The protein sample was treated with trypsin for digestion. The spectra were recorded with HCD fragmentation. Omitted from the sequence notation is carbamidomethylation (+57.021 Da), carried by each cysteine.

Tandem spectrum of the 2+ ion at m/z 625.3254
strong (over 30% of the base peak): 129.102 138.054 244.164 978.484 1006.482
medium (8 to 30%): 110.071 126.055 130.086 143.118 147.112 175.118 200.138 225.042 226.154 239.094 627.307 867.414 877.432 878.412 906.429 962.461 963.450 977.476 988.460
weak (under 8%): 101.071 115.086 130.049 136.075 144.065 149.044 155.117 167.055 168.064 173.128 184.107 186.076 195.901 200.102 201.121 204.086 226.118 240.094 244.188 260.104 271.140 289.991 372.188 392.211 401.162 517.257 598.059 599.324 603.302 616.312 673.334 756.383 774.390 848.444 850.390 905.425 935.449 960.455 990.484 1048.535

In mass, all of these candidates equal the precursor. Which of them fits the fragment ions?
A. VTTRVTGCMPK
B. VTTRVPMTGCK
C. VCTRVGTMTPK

Answer: C

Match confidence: 99%
Ion assignments:
129.102	y1-H2O+
130.086	y1-NH3+
147.112	y1+
226.154	y2-H2O+
244.164	y2+
260.104	b2+
517.257	b4+
616.312	b5+
673.334	b6+
756.383	b7-H2O+
774.390	b7+
877.432	a8+
905.425	b8+
978.484	a9+
988.460	b9-H2O+
1006.482	b9+